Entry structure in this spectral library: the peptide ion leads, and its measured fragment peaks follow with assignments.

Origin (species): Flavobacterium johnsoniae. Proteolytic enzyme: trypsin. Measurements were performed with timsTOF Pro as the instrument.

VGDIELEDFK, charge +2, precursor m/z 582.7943
227.171=5
245.118=4
272.115=11
294.181=18 y2
301.147=5
357.214=16
358.165=9
365.182=3
383.189=5
387.187=3
409.206=10 y3
415.187=4
423.186=3
436.217=3
455.282=3
469.243=5
474.226=3
494.299=7
496.238=4 b5-H2O
506.234=3
519.253=4
538.238=13
544.219=3
547.286=4
565.283=6
592.294=9
609.293=5
614.267=4
616.282=7
630.319=4
651.332=46 y5
691.365=17
693.332=4
698.298=3
704.366=8
715.313=5
721.374=4
763.366=11 y6-NH3
764.468=5
772.358=7
775.421=3
780.379=84 y6
790.438=13
794.444=9
805.488=3
809.370=4
821.425=3
823.463=4
830.399=3
858.494=3
871.403=3 b8
885.492=5
893.473=75 y7
896.471=3
903.515=15
936.559=3
955.434=5
979.538=3
993.469=3
1008.493=30 y8
1041.474=7
1048.453=4
1049.512=5
1065.513=100 y9
Conf.: 0.99